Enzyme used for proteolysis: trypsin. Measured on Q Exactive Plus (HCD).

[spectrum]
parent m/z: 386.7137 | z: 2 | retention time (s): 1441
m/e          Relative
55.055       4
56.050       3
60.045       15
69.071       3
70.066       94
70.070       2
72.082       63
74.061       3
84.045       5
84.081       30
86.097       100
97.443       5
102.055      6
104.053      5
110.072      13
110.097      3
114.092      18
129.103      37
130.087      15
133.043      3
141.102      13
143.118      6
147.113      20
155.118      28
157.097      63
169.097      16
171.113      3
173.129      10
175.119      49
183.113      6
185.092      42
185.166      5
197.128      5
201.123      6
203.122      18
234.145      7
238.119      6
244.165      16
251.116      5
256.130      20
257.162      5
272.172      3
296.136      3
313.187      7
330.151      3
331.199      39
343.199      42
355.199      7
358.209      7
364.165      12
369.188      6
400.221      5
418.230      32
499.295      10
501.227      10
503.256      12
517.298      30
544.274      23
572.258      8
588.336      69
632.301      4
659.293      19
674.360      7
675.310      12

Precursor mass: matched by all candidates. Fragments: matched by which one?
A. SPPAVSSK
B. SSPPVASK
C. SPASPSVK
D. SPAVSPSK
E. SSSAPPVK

Selected: D, SPAVSPSK. Number of matched b and y ions: 5 for A, 3 for B, 6 for C, 10 for D and 2 for E.

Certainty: 99%
Fragment ions: y(1)+ at 147.113 | y(2)+ at 234.145 | y(3)+ at 331.199 | y(4)+ at 418.230 | y(5)+ at 517.298 | y(6)+ at 588.336 | y(7)++ at 343.199 | b(2)+ at 185.092 | b(3)+ at 256.130 | b(4)+ at 355.199 | y(1)-H2O+ at 129.103 | y(1)-NH3+ at 130.087 | y(3)-H2O+ at 313.187 | y(4)-H2O+ at 400.221 | b(3)-H2O+ at 238.119 | a(1)+ at 60.045 | a(2)+ at 157.097 | PA-CO internal at 141.102 | AV-CO internal at 143.118 | PA internal at 169.097 | AV internal at 171.113 | immonium P at 70.066 | immonium V at 72.082 | immonium K-NH3 at 84.081